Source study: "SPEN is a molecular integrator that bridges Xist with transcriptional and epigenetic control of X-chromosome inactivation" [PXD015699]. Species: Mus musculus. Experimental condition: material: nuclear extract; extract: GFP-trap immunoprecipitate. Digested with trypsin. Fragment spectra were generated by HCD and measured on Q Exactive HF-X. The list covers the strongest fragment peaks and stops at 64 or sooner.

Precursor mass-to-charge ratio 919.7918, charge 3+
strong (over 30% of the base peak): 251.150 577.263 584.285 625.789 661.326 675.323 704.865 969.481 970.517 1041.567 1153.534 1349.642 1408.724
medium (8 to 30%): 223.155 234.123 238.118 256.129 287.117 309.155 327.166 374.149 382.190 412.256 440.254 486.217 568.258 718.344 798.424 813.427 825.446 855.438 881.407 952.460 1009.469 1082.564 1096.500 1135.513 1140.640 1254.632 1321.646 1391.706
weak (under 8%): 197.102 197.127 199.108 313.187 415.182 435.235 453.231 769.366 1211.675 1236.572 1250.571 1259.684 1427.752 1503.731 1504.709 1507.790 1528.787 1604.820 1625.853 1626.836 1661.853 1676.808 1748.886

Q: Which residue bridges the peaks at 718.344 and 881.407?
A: Observed 163.063, residue mass 163.063, matched to tyrosine (Y).

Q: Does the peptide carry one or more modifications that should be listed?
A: No reportable modification.

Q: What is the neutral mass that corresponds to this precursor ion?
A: In daltons, 2756.354, from (m/z − 1.00728) × 3.

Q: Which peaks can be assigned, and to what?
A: 287.117 (y2); 374.149 (y3); 584.285 (y5); 798.424 (y7); 855.438 (y8); 969.481 (y9); 1082.564 (y10); 1408.724 (y14); 704.865 (y14(2+)); 1507.790 (y15); 1661.853 (y17); 1748.886 (y18); 251.150 (b2); 382.190 (b3); 453.231 (b4); 718.344 (b6); 881.407 (b7); 1009.469 (b8); 1096.500 (b9); 577.263 (b10(2+)); 1250.571 (b11); 625.789 (b11(2+)); 1349.642 (b12); 675.323 (b12(2+)); 952.460 (y9-17); 1391.706 (y14-17); 1135.513 (b10-18); 568.258 (b10-18(2+)); 223.155 (a2); 1321.646 (a12); 197.127 (int. PV); 238.118 (int. PGT-18); 256.129 (int. PGT); 327.166 (int. PGTA); 435.235 (int. PLSH)

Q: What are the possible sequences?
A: LHMAQHYQSGPVPGTAINGTLPLSHM
Confidence: very strong
Could also be: -